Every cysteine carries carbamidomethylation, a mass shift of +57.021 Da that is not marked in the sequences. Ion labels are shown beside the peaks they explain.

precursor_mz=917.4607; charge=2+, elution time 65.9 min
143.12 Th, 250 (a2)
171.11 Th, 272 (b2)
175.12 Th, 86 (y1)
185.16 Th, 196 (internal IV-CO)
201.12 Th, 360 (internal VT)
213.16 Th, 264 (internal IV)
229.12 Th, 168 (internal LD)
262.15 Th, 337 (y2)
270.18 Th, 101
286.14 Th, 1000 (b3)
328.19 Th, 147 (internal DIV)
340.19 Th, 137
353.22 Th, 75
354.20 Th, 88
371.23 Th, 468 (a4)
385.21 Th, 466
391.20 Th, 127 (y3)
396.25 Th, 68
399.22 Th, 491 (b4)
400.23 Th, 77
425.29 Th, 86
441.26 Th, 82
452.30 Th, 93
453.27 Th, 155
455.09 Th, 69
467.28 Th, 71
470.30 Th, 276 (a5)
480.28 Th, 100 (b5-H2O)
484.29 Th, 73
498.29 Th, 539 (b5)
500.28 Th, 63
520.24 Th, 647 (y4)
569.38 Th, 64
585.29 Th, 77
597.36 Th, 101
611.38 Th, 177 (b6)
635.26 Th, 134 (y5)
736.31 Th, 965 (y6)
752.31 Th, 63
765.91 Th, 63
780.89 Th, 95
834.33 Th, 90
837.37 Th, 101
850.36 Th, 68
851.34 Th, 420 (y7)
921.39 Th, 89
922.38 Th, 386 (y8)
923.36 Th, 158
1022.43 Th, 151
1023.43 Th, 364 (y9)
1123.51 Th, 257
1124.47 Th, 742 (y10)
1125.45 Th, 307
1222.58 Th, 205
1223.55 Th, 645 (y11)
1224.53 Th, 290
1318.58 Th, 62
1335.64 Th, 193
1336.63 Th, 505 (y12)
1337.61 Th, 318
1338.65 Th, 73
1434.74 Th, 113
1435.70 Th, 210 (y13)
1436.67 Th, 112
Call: GLDIVIVTTAN[Deamidated]TDEESR (99%)
Modified residues: deamidation on N11 | Intensity explained: 68% | Bonds covered: 15 of 16 | From protein: Large ribosomal subunit protein uL5 (rplE, Q97SV1) | Location: 152-168 | Observed mass: 1832.907 Da

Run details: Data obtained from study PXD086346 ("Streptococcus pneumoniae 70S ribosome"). Taxon: Streptococcus pneumoniae TIGR4. Experimental condition: strain: TIGR4; material: purified 70S ribosome; genotype: wild type; extract: in-gel trypsin digest, three gel slices. The protease here was trypsin. The instrument used was Q Exactive HF.